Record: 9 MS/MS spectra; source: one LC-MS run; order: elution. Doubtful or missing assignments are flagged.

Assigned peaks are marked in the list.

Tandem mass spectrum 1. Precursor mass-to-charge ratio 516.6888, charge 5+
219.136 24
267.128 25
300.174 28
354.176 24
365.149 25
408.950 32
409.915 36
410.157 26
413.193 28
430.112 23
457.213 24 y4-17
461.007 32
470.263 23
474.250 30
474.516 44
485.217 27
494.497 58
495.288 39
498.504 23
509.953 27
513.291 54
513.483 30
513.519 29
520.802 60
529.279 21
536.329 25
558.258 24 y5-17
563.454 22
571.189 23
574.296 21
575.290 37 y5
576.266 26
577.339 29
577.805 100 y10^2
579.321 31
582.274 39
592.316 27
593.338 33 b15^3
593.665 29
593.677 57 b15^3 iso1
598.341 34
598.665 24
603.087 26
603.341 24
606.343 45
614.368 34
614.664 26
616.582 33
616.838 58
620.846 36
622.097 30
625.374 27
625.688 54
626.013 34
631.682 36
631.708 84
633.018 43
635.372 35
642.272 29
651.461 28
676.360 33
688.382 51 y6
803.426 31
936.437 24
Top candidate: VAKQRIRMANEKHSKNITQRGN, tentative, 60%

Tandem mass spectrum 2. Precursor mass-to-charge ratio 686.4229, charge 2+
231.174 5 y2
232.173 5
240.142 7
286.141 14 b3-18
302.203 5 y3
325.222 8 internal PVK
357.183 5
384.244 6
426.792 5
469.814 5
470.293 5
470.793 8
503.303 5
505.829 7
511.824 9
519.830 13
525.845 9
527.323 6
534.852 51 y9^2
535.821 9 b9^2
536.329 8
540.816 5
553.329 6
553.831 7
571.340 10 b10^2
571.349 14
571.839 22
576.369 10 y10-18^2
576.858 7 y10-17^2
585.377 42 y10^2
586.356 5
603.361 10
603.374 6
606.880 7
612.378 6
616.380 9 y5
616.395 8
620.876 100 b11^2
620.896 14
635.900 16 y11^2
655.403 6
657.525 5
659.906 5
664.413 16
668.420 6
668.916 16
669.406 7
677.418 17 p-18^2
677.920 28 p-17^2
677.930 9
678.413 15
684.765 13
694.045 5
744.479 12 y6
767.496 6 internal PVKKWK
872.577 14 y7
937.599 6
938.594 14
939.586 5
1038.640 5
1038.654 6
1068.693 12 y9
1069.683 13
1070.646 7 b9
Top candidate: TTTPVKKWKAVL, confident, 99%
Mods: none | Theoretical neutral mass: 1370.8286 Da | Precursor mass error: +1.9 ppm

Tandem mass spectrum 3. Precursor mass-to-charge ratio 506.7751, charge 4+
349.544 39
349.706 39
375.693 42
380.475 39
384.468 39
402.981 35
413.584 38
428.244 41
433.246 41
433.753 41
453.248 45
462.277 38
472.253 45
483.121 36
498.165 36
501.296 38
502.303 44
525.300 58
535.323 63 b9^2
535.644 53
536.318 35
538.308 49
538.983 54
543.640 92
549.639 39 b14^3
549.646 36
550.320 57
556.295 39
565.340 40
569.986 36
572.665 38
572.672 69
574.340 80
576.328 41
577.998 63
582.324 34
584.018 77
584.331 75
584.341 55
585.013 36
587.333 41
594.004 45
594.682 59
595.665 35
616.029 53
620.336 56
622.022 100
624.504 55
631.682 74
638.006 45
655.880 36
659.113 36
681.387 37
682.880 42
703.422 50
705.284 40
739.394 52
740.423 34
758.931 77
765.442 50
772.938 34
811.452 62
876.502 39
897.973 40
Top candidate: [Acetyl]-AEDIKTKIKNYKTAPFD, tentative, 60%

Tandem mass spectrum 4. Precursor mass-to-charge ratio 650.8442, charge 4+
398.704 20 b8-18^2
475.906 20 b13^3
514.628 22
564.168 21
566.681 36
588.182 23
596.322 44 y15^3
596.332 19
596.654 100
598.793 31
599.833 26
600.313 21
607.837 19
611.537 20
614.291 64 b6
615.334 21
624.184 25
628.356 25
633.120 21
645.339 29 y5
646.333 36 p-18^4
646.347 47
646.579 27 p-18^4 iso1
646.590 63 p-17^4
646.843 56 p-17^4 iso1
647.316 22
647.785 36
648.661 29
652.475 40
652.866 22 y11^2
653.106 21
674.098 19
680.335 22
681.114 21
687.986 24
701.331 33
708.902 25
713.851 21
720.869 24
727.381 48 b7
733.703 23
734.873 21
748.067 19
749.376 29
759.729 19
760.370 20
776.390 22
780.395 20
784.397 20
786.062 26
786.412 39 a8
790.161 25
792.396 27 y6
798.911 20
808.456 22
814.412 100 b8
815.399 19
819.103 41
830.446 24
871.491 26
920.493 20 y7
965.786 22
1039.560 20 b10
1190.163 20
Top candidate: [Acetyl]-SGRVGDLSPKQEEALAKFRENVQ, fairly confident, 90%
Mods: acetylation on the N-terminus | Theoretical neutral mass: 2599.3354 Da | Precursor mass error: +4.7 ppm

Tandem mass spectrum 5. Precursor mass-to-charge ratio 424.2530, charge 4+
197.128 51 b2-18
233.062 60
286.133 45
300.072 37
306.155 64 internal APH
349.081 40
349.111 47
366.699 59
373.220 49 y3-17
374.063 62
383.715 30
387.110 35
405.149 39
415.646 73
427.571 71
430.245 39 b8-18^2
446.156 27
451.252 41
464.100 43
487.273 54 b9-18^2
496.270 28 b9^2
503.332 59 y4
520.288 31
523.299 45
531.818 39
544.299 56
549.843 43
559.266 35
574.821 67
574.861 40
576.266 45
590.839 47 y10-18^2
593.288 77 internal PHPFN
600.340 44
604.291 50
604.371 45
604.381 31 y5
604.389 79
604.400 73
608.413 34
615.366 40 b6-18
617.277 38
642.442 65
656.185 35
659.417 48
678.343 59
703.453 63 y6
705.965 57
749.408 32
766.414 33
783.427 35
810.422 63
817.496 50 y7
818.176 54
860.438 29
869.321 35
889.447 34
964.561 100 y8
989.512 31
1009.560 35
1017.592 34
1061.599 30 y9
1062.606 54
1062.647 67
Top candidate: LTLAPHPFNVTISKR, fairly confident, 90%
Mods: none | Theoretical neutral mass: 1692.9675 Da | Precursor mass error: +9.1 ppm

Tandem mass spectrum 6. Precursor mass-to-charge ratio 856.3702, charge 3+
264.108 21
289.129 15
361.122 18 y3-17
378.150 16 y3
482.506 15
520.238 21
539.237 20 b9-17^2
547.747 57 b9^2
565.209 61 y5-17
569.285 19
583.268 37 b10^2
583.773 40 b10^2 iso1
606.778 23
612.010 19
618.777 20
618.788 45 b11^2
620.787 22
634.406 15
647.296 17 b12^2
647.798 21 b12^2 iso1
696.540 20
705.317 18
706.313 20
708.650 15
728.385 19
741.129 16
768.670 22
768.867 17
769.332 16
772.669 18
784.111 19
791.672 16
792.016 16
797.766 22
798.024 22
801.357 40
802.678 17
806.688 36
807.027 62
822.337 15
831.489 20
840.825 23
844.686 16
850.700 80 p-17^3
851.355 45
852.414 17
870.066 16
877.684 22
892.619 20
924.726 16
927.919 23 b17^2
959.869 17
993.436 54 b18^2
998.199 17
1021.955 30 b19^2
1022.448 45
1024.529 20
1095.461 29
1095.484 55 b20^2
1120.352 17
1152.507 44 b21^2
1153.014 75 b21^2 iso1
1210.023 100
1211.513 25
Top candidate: SMMRQFQQGAAGNMKGMMGFNNM, fairly confident, 90%
Mods: none | Theoretical neutral mass: 2566.0830 Da | Precursor mass error: +2.2 ppm

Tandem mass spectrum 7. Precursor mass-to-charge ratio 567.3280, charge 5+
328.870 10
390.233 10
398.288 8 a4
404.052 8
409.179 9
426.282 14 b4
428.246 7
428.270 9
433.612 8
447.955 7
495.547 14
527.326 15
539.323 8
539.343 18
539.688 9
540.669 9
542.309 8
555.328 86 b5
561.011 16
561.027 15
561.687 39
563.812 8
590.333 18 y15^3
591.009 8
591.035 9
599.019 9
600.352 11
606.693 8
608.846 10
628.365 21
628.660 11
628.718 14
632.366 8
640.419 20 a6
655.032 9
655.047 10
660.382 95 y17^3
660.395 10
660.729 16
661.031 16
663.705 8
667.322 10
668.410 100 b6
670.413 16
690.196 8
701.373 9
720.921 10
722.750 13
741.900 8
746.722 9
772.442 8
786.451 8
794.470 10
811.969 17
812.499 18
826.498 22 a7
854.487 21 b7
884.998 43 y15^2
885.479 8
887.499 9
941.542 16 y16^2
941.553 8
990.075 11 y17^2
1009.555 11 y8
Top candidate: RVLGELWPLFGGRLTKPERGKLFY, fairly confident, 90%
Mods: none | Theoretical neutral mass: 2831.5963 Da | Precursor mass error: +2.6 ppm

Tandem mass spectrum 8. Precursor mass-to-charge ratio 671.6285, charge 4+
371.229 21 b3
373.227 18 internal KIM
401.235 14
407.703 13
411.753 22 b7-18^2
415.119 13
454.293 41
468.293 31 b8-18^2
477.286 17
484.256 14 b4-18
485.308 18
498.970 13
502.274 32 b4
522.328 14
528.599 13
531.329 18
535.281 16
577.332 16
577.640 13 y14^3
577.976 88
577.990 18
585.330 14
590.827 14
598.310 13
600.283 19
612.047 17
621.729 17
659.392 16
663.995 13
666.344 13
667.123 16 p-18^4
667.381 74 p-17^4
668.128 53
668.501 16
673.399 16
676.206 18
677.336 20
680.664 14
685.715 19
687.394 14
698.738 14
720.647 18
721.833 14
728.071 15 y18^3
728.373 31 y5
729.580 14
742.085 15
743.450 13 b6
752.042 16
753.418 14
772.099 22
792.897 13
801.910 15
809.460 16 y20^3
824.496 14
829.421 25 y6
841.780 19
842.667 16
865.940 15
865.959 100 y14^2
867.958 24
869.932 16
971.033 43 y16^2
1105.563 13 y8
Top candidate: EKIMKLPLPESLKAYLTYFRDK, fairly confident, 90%
Mods: none | Theoretical neutral mass: 2682.4819 Da | Precursor mass error: +1.1 ppm

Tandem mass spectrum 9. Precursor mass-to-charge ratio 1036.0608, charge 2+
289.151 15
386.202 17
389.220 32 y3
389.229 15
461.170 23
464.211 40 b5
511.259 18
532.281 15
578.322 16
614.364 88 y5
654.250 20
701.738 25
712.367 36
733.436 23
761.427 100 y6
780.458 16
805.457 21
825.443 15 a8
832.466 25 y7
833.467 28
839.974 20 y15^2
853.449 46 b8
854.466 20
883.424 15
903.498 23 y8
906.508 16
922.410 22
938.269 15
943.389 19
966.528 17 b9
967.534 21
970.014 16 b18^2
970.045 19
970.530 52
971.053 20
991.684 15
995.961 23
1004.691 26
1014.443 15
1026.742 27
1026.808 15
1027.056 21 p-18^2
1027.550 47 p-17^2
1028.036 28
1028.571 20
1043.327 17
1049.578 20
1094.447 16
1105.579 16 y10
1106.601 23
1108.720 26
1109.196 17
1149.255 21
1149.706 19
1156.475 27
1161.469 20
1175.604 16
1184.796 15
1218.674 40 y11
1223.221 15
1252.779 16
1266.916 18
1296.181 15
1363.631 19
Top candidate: GTAYAIYLLAMAAFPKKQN, confident, 99%
Mods: none | Theoretical neutral mass: 2070.0972 Da | Precursor mass error: +4.7 ppm

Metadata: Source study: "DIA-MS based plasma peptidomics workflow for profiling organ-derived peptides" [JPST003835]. Sampled organism(s): Mus musculus. Sample conditions: material: liver; extract: endogenous peptide extract. No protease digestion was performed before the peptides were measured. Measurements were performed with timsTOF HT as the instrument.